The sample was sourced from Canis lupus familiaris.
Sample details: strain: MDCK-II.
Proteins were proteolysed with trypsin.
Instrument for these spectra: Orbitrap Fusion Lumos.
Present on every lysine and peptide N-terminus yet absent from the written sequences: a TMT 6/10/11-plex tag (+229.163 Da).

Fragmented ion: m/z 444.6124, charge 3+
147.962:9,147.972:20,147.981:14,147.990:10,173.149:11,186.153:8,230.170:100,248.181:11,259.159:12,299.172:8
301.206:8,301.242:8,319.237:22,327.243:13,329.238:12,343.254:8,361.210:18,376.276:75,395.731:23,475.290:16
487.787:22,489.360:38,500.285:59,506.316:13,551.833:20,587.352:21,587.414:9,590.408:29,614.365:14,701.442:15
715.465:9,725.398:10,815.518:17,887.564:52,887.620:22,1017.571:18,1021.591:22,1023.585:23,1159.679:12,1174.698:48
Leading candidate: MRPQTLK [99%]
PTMs: only the fixed ones; Formula: C53[13C]8H108N14[15N]2O14S; Mass error: -0.5 ppm; Intensity explained: 45%; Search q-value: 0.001; Observed mass: 1330.815 Da
Peak annotations: [(230.17, "tag ion"), (376.28, "y1"), (500.29, "b2-NH3"), (489.36, "y2"), (590.41, "y3"), (361.21, "b1"), (815.52, "y5"), (701.44, "y4-NH3"), (614.37, "b3"), (259.16, "b2 2+"), (725.40, "b4-NH3"), (299.17, "b3-NH3 2+")]